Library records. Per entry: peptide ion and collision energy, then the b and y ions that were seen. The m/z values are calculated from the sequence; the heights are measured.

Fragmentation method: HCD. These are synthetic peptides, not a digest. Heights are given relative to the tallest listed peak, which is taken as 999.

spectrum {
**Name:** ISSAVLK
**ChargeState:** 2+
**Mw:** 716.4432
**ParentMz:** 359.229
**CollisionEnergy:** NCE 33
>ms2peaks
147.113,523 [y1]
201.123,145 [b2]
260.197,999 [y2]
359.265,227 [y3]
430.302,106 [y4]
458.261,53 [b5]
517.334,276 [y5]
604.366,751 [y6]
}

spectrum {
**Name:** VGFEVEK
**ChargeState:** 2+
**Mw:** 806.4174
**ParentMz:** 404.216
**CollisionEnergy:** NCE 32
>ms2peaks
147.113,187 [y1]
157.097,279 [b2]
276.155,164 [y2]
326.171,55 [y5++]
375.224,185 [y3]
433.208,71 [b4]
504.266,128 [y4]
651.335,287 [y5]
661.319,6 [b6]
708.356,999 [y6]
}

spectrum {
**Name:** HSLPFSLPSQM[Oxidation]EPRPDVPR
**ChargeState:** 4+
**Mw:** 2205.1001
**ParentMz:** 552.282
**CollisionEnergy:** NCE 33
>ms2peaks
175.119,125 [y1]
218.121,25 [b4++]
225.098,173 [b2]
272.172,83 [y2]
335.171,27 [b6++]
338.182,321 [b3]
371.240,389 [y3]
418.741,236 [y7++]
435.235,48 [b4]
475.570,301 [y12+++]
483.262,25 [y8++]
542.275,48 [y14+++]
556.779,52 [y9++]
582.303,157 [b5]
583.320,89 [y5]
620.809,82 [y10++]
621.303,49 [b11++]
664.325,311 [y11++]
669.336,241 [b6]
712.851,999 [y12++]
769.393,17 [y13++]
782.420,62 [b7]
812.909,29 [y14++]
836.474,53 [y7]
}

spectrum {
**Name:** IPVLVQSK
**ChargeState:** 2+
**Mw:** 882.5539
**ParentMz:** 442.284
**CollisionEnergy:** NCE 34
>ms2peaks
147.113,466 [y1]
211.144,100 [b2]
234.145,183 [y2]
310.213,212 [b3]
362.203,205 [y3]
385.742,550 [y7++]
423.297,25 [b4]
461.272,324 [y4]
574.356,999 [y5]
673.424,605 [y6]
770.477,280 [y7]
}

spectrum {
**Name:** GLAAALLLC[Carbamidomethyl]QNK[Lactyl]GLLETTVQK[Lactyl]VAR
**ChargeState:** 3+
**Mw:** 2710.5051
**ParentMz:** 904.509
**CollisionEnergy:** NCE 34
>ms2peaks
171.113,139 [b2]
175.119,292 [y1]
242.150,301 [b3]
246.156,262 [y2]
313.187,231 [b4]
345.224,199 [y3]
384.224,342 [b5]
386.737,27 [y6++]
497.308,445 [b6]
545.341,246 [y4]
610.392,373 [b7]
673.399,597 [y5]
723.476,150 [b8]
772.468,480 [y6]
873.515,542 [y7]
974.563,880 [y8]
1103.605,999 [y9]
1184.151,25 [b21++]
1216.690,626 [y10]
1329.774,134 [y11]
1382.746,54 [b13]
1386.795,464 [y12]
1586.911,65 [y13]
1700.954,46 [y14]
}

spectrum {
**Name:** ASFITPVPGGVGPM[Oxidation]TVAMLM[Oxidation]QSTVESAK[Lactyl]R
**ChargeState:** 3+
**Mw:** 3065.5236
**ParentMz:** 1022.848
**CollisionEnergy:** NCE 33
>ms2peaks
175.119,648 [y1]
306.145,999 [b3]
375.235,162 [y2]
419.229,544 [b4]
446.272,149 [y3]
475.251,143 [y8++]
520.277,770 [b5]
533.304,523 [y4]
617.329,200 [b6]
662.347,399 [y5]
716.398,257 [b7]
862.463,950 [y7]
949.495,533 [y8]
1077.553,299 [y9]
1224.589,251 [y10]
1225.608,475 [y23++]
1527.788,255 [b16]
}

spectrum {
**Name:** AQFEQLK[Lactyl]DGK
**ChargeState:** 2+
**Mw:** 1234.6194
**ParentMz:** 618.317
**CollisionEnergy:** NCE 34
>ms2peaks
147.113,672 [y1]
200.103,948 [b2]
204.134,385 [y2]
319.161,365 [y3]
347.171,113 [b3]
519.277,558 [y4]
632.361,327 [y5]
760.420,321 [y6]
889.463,420 [y7]
1036.531,999 [y8]
}

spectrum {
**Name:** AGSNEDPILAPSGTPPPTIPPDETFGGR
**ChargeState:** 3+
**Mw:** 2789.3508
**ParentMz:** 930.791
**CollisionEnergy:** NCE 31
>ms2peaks
145.085,8 [y3++]
175.119,999 [y1]
216.098,119 [b3]
269.143,185 [y5++]
289.162,158 [y3]
436.230,48 [y4]
439.704,122 [y8++]
488.230,313 [y9++]
544.772,71 [y10++]
574.210,67 [b6]
666.321,173 [y6]
692.349,544 [y13++]
740.875,452 [y14++]
791.399,105 [y15++]
819.910,31 [y16++]
878.400,108 [y8]
897.431,68 [b9]
911.952,30 [y18++]
968.468,338 [b10]
975.453,835 [y9]
1004.013,19 [y20++]
1088.537,121 [y10]
1286.638,254 [y12]
1310.622,121 [b14]
1383.690,260 [y13]
1480.743,29 [y14]
1504.728,11 [b16]
1638.812,64 [y16]
}

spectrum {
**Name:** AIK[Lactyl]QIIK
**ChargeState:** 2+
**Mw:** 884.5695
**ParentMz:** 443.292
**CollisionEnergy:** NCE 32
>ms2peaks
147.113,340 [y1]
185.128,247 [b2]
260.197,139 [y2]
351.231,71 [y5++]
373.281,87 [y3]
385.245,120 [b3]
407.773,179 [y6++]
501.340,165 [y4]
513.303,74 [b4]
626.387,53 [b5]
701.456,999 [y5]
739.471,8 [b6]
814.540,47 [y6]
}

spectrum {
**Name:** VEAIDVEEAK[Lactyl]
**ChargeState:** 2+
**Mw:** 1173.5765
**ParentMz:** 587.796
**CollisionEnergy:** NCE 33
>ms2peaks
229.118,999 [b2]
300.155,426 [b3]
419.214,113 [y3]
528.266,61 [b5]
548.256,193 [y4]
647.325,240 [y5]
762.352,539 [y6]
875.436,347 [y7]
946.473,782 [y8]
1075.515,174 [y9]
}

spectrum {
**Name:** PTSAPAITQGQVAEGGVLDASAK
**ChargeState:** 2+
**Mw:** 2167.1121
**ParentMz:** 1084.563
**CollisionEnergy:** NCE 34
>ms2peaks
147.113,179 [y1]
199.108,277 [b2]
218.150,217 [y2]
286.140,493 [b3]
305.182,358 [y3]
357.177,656 [b4]
376.219,579 [y4]
454.230,137 [b5]
491.246,417 [y5]
525.267,421 [b6]
604.330,458 [y6]
638.351,268 [b7]
703.398,139 [y7]
739.398,84 [b8]
760.420,186 [y8]
817.441,772 [y9]
867.457,133 [b9]
906.479,280 [y19++]
941.997,37 [y20++]
946.484,423 [y10]
1017.521,999 [y11]
1052.537,62 [b11]
1116.589,490 [y12]
1151.605,73 [b12]
1244.648,151 [y13]
1301.670,876 [y14]
1351.685,39 [b14]
1429.728,253 [y15]
1530.776,809 [y16]
1643.860,152 [y17]
1714.897,85 [y18]
1811.950,302 [y19]
1970.019,43 [y21]
}

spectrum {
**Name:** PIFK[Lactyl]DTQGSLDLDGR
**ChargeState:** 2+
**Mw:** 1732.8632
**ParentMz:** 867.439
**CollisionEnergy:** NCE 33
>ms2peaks
175.119,137 [y1]
211.144,772 [b2]
232.140,839 [y2]
347.167,104 [y3]
358.213,339 [b3]
460.251,386 [y4]
558.329,142 [b4]
575.278,166 [y5]
673.356,200 [b5]
688.362,96 [y6]
762.370,45 [y13++]
774.403,34 [b6]
775.394,168 [y7]
832.416,665 [y8]
902.462,39 [b7]
959.483,17 [b8]
960.474,223 [y9]
1061.522,671 [y10]
1176.549,999 [y11]
1274.626,19 [b11]
1376.665,432 [y12]
1523.734,574 [y13]
1636.818,57 [y14]
}

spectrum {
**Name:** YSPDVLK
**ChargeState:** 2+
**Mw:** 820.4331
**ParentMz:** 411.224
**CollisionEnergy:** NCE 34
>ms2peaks
147.113,666 [y1]
251.103,295 [b2]
260.197,536 [y2]
286.176,404 [y5++]
359.265,368 [y3]
474.292,402 [y4]
571.345,999 [y5]
658.377,378 [y6]
}

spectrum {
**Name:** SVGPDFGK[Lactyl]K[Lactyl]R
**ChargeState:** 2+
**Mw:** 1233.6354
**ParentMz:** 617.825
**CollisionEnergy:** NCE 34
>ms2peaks
175.119,709 [y1]
187.108,211 [b2]
244.129,162 [b3]
375.235,297 [y2]
390.224,73 [y5++]
496.264,601 [y7++]
524.775,463 [y8++]
575.351,186 [y3]
632.373,999 [y4]
779.441,956 [y5]
894.468,716 [y6]
991.521,264 [y7]
1048.542,949 [y8]
}